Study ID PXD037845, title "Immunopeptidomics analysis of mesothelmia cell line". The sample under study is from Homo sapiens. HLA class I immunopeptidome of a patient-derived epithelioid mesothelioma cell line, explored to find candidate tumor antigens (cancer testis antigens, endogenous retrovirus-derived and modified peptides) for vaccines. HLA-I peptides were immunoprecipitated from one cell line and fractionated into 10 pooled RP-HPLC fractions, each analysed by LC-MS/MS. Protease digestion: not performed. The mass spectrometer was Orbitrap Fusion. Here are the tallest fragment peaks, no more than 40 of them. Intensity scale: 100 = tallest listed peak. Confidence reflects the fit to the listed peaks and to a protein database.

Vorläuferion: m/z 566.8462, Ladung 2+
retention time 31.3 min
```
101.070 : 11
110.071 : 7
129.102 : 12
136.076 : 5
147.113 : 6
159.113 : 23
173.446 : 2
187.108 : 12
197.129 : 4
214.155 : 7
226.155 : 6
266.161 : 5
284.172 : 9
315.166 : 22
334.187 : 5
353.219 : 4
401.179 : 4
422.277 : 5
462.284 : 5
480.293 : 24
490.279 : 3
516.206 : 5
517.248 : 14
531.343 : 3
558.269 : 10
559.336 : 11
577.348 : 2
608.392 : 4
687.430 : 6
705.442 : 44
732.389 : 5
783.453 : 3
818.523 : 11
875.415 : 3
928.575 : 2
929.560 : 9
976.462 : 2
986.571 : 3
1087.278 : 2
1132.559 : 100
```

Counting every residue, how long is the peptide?
It has 10 residues.

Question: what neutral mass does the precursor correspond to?
(m/z − 1.00728) × 2 = 1131.678 Da.

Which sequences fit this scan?
  SVQLPKPVHK [99%]

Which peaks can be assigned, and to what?
mz,ion
101.070,immonium Q
110.071,immonium H
129.102,y1-18
147.113,y1
159.113,a2
187.108,b2
197.129,PV internal
226.155,PK internal
266.161,y2-18
284.172,y2
315.166,b3
334.187,PVH internal
422.277,PKPV internal
462.284,y4-18
480.293,y4
559.336,PKPVH internal
608.392,y5
705.442,y6
818.523,y7
929.560,y8-17
986.571,b9

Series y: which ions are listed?
y1, y2, y4, y5, y6 and y7.

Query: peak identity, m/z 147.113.
The ion y1 gives the peak at m/z 147.113; it corresponds to the last residue (K), charge 1+.

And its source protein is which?
Bromodomain adjacent to zinc finger domain protein 1A (BAZ1A, Q9NRL2), residues 879 to 888.